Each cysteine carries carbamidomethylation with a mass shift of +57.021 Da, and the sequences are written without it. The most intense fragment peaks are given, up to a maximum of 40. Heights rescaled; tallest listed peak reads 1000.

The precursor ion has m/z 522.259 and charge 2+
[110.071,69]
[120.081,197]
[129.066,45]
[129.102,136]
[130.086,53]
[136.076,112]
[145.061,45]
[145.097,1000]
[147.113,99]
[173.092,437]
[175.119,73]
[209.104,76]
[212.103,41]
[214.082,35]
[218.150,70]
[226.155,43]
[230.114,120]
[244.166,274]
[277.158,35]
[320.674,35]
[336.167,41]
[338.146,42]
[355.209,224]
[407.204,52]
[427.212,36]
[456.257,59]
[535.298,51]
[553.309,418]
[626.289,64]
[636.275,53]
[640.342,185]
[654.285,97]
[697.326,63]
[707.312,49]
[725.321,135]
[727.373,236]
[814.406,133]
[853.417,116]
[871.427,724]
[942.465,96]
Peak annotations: y1 at 147.113 | y2 at 218.150 | y3 at 355.209 | y4 at 456.257 | y5 at 553.309 | y5^2 at 277.158 | y6 at 640.342 | y6^2 at 320.674 | y7 at 727.373 | y8 at 814.406 | y9 at 871.427 | y10 at 942.465 | b2 at 173.092 | b3 at 230.114 | y1-18 at 129.102 | y1-17 at 130.086 | y5-18 at 535.298 | y9-18 at 853.417 | y9-18^2 at 427.212 | b3-18 at 212.103 | a2 at 145.097 | internal-AG at 129.066 | internal-GS at 145.061 | internal-HA at 209.104 | internal-PTH at 336.167 | internal-PTHA at 407.204 | immonium H at 110.071
Proposed sequence: TAGSSSPTHAK, 99%
Modifications: none
Molecular formula: C42H70N14O17
Calculated mass: 1042.5043 Da
Explained intensity: 79%
From protein: Claudin-11 (CLDN11, O75508)
Species: Homo sapiens
Neutral mass: 1042.503 Da

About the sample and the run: The sample was obtained from Homo sapiens. Experimental condition: clinical group: histologically normal; time: adult; material: frontal cortex; extract: basic reversed-phase peptide fractionation; method: basic reversed-phase fractionation, LTQ Orbitrap Elite; fraction: 11. Fragmented using HCD.